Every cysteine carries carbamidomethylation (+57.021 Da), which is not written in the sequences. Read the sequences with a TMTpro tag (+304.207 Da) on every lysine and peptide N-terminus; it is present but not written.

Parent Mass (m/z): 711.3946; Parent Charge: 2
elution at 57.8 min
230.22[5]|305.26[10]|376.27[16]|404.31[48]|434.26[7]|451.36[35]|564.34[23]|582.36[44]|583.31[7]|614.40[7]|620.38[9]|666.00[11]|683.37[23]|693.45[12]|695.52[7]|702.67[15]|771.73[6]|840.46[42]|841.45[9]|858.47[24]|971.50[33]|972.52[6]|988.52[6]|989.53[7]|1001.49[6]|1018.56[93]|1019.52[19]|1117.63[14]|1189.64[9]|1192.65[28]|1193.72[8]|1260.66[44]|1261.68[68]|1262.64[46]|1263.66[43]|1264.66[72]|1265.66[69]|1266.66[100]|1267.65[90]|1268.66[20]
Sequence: TAHFLPM[+15.9949]AIT
Confidence: weak
Lower-ranked matches: none
Labelled peaks: {"y(4)-NH3+": 434.26, "y(4)+": 451.36, "b(3)+": 614.40, "parent-H2O++": 702.67, "b(6)+": 971.50, "b(6)+ isotope": 972.52, "b(8)+": 1189.64}

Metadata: The sample was prepared from Homo sapiens. Sample conditions: material: retina (macular punch inferior to fovea); mixed in multiplex: post-mortem interval 12 h and 18 h, 7 donors; fraction: high pH fraction 30% acetonitrile. Digestion: trypsin. Instrument = Orbitrap Eclipse; fragmentation = CID. The fragment scans are low resolution (about ±0.5 m/z).